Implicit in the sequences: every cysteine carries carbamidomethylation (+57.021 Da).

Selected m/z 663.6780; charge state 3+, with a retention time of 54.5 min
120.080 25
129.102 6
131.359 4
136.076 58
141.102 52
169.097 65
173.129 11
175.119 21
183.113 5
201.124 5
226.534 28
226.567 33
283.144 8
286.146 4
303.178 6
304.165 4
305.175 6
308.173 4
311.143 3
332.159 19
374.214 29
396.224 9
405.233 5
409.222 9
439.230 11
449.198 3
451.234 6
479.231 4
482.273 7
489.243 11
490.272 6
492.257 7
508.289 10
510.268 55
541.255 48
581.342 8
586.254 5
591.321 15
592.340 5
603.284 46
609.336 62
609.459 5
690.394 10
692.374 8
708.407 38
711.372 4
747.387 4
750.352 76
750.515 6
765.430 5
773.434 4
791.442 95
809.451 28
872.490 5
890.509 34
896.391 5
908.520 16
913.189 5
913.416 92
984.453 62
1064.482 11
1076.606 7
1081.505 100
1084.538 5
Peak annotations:
y(9): 1081.505
b(8)-H2O: 791.442
y(7): 913.416
y(6): 750.352
internal PA: 169.097
b(6): 609.336
y(8): 984.453
imm Y: 136.076
b(5): 510.268
internal PA-CO: 141.102
y(9)++: 541.255
y(5): 603.284
b(7): 708.407
b(9)-H2O: 890.509
y(3): 374.214
b(8): 809.451
imm F: 120.080
y(1): 175.119
internal PAY: 332.159
b(9): 908.520
b(6)-H2O: 591.321
y(4): 489.243
a(2): 173.129
y(9)-NH3: 1064.482
b(4): 439.230
b(7)-H2O: 690.394
b(8)-H2O++: 396.224
internal VTHA: 409.222
a(6): 581.342
b(5)-H2O: 492.257
b(11): 1076.606
a(5): 482.273
y(2): 303.178
b(6)++: 305.175
b(8)++: 405.233
b(2)-H2O: 183.113
b(2): 201.124
y(5)-NH3: 586.254
y(7)-NH3: 896.391
internal HAV: 308.173
internal PAYF: 479.231
Peptide: TVTHAVVTVPAYFNDAQR 0.99

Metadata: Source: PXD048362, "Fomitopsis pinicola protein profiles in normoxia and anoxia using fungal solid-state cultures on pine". The sample was taken from Fomitopsis pinicola. Digestion of the proteins employed trypsin. MS used: Orbitrap Exploris 480.